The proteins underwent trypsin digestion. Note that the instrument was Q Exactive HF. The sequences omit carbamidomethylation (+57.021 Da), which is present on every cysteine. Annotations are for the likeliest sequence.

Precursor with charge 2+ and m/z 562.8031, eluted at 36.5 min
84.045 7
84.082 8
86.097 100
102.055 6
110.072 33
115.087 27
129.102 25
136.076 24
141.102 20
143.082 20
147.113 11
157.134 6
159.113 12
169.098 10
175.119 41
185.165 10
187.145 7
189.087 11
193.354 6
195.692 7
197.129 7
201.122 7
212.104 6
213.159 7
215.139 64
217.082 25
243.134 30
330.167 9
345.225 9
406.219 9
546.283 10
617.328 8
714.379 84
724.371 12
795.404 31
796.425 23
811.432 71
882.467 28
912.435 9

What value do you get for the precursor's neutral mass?
Result 1123.592 Da; calc: (m/z − 1.00728) × 2.

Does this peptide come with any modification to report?
None.

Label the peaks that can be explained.
ion	m/z
y1 +R	175.119
y4 +EIE	546.283
y5 +A	617.328
y6 +P	714.379
y7 +P	811.432
y7^2	406.219
y8 +A	882.467
b2 +EL	243.134
a1	102.055
a2	215.139
internal AP-CO	141.102
internal AP	169.098
imm(E-H2O)	84.045
imm(L/I)	86.097

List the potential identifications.
ELAPPAEIER
Estimated confidence: confident, 99%

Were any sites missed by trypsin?
No missed cleavages.

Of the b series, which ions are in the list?
b2.